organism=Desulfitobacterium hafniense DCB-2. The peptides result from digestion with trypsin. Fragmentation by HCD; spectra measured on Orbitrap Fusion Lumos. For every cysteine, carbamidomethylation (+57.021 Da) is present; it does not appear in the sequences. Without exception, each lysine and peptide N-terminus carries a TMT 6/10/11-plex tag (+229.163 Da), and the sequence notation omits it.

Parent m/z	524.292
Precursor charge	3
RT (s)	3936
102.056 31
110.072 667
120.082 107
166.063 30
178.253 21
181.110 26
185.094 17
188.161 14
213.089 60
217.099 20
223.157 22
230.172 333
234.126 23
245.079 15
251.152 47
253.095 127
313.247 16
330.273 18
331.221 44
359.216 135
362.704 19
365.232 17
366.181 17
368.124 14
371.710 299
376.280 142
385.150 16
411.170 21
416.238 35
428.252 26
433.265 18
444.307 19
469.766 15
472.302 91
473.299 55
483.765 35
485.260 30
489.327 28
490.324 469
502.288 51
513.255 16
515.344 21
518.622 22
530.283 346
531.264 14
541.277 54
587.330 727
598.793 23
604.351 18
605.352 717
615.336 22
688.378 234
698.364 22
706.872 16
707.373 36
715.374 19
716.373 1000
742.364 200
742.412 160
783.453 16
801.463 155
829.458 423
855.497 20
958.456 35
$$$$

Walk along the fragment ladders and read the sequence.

The precursor ion at m/z 524.292 carries charge 3+, so its neutral mass is 1569.854 Da.

y series from the C-terminal end, starting value H2O + H+ (19.018):
y1 376.280: +357.262 = K(+229.16)
y2 490.324: +114.044 = N
y3 605.352: +115.028 = D
y4 742.412: +137.060 = H
y5 855.497: +113.085 = L/I
Last y ion to whole peptide (MH+): 715.36 = a gap, left open

Starting from a proton (1.007), the b series reads from the N-terminus:
b1 359.216: +358.209 = E with the terminal +229.16
b2 472.302: +113.086 = L/I
b3 587.330: +115.028 = D
b4 716.373: +129.043 = E
b5 829.458: +113.085 = L/I

The spectrum matches ELDELHDNK, whose calculated mass is 1569.840 Da. The ladders do not distinguish L from I.

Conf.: near certain, 99%
Annotation:
716.373 → b4
587.330 → b3
605.352 → y3
110.072 → Imm-H
490.324 → y2
829.458 → b5
230.172 → cleaved tag
371.710 → y4²⁺
688.378 → a4
742.412 → y4
801.463 → a5
376.280 → y1
359.216 → b1
253.095 → int HD
472.302 → b2
473.299 → y2-NH3
541.277 → b7²⁺
251.152 → int LH
331.221 → a1
483.765 → b6²⁺
102.056 → Imm-E
428.252 → y5²⁺
223.157 → int LH-CO
698.364 → b4-H2O
518.622 → p-NH3³⁺
855.497 → y5
362.704 → y4-H2O²⁺
444.307 → a2
366.181 → int LHD
245.079 → int DE